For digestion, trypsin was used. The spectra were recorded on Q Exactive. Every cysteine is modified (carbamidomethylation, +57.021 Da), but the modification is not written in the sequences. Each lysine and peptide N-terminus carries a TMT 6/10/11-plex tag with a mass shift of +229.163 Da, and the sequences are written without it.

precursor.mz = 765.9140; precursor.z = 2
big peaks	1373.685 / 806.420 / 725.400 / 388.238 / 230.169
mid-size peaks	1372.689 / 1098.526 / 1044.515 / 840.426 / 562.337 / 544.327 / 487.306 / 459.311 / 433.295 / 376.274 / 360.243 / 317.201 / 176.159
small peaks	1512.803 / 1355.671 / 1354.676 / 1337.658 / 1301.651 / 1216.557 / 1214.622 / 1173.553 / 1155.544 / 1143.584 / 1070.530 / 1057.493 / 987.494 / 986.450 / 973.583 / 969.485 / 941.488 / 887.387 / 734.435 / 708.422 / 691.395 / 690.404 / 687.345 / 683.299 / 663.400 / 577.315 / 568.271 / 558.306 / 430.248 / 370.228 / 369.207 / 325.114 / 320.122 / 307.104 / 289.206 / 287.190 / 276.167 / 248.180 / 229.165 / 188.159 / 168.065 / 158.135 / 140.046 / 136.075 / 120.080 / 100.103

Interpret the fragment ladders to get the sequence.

The precursor at m/z 765.9140, charge 2+, has a neutral mass of 1529.813 Da.

y ladder, read from the C-terminal end, beginning with water plus a proton (19.018):
y1 376.274: +357.256 = K(+229.16)
y2 433.295: +57.021 = G
y3 562.337: +129.042 = E
y4 725.400: +163.063 = Y
y5 840.426: +115.026 = D
y6 987.494: +147.068 = F
y7 1044.515: +57.021 = G
y8 1143.584: +99.069 = V
y9 1214.622: +71.038 = A
From the end of the y ladder to the whole peptide (MH+): 316.20 = S with the terminal +229.16

With a proton (1.007) as the starting point, the b ladder from the N-terminus reads:
b1 317.201: +316.194 = S with the terminal +229.16
b2 388.238: +71.037 = A
b3 487.306: +99.068 = V
b4 544.327: +57.021 = G
b5 691.395: +147.068 = F
b6 806.420: +115.025 = D
b7 969.485: +163.065 = Y
b8 1098.526: +129.041 = E
b9 1155.544: +57.018 = G
Gap from the last b ion to MH+ - H2O: 357.27 = K(+229.16)

The peptide in the match is SAVGFDYEGK, at 1529.813 Da by calculation.

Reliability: 99%
Matched peaks: 120.08 is imm(F), 136.08 is imm(Y), 230.17 is intact tag, 289.21 is a1, 317.20 is b1, 320.12 is GFD internal, 360.24 is a2, 370.23 is b2-H2O, 376.27 is y1, 388.24 is b2, 433.30 is y2, 459.31 is a3, 487.31 is b3, 544.33 is b4, 562.34 is y3, 663.40 is a5, 691.40 is b5, 725.40 is y4, 806.42 is b6, 840.43 is y5, 941.49 is a7, 969.49 is b7, 987.49 is y6, 1044.52 is y7, 1070.53 is a8, 1098.53 is b8, 1143.58 is y8, 1155.54 is b9, 1214.62 is y9